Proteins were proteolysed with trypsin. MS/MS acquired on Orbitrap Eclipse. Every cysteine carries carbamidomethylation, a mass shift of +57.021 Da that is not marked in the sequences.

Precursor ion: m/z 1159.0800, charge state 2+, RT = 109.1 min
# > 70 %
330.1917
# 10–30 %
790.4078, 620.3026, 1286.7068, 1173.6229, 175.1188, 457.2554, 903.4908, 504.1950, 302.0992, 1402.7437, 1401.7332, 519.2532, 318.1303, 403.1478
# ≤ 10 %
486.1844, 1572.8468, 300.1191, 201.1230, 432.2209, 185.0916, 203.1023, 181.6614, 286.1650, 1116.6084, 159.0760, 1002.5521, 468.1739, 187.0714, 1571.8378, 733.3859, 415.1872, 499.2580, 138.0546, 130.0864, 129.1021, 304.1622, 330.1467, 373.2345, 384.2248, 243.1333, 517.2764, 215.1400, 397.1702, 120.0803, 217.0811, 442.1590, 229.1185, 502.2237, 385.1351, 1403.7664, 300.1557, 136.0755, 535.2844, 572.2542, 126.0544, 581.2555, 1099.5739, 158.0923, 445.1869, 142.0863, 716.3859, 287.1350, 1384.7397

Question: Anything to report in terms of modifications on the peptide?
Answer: None to report.

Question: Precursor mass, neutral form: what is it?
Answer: The calculation (m/z − 1.00728) × 2 returns 2316.145 Da.

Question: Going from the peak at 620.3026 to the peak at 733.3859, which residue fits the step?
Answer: The residue matching the gap of 113.0833 is leucine or isoleucine (L/I), residue mass 113.0841.

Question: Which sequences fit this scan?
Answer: TTDADIEGLDLGNVLGITSGAER (prob. 99%)

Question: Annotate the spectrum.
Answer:
790.4078  y_8
620.3026  y_6
1286.7068  y_13
1173.6229  y_12
175.1188  y_1
903.4908  y_9
504.1950  b_5
302.0992  internal DAD
1402.7437  y_14 isotope
1401.7332  y_14
519.2532  y_5
318.1303  b_3
403.1478  internal TDAD
486.1844  b_5-H2O
1572.8468  y_16 isotope
300.1191  b_3-H2O
201.1230  internal DI-CO
432.2209  y_4
185.0916  b_2-H2O
203.1023  b_2
1116.6084  y_11
159.0760  internal DA-CO
1002.5521  y_10
187.0714  internal DA
1571.8378  y_16
733.3859  y_7
304.1622  y_2
384.2248  internal LGNV
243.1333  internal IE
215.1400  internal IT
217.0811  internal TD
229.1185  internal DI
502.2237  y_5-NH3
300.1557  internal ADI
1099.5739  y_11-NH3
158.0923  y_1-NH3
287.1350  y_2-NH3

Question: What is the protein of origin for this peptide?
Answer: Putative fatty-acid--CoA ligase FadD21 (fadD21, P9WQ49), residues 279 to 301.

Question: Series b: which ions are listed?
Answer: b2, b3 and b5.

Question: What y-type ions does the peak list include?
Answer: y1, y2, y4, y5, y6, y7, y8, y9, y10, y11, y12, y13, y14 and y16.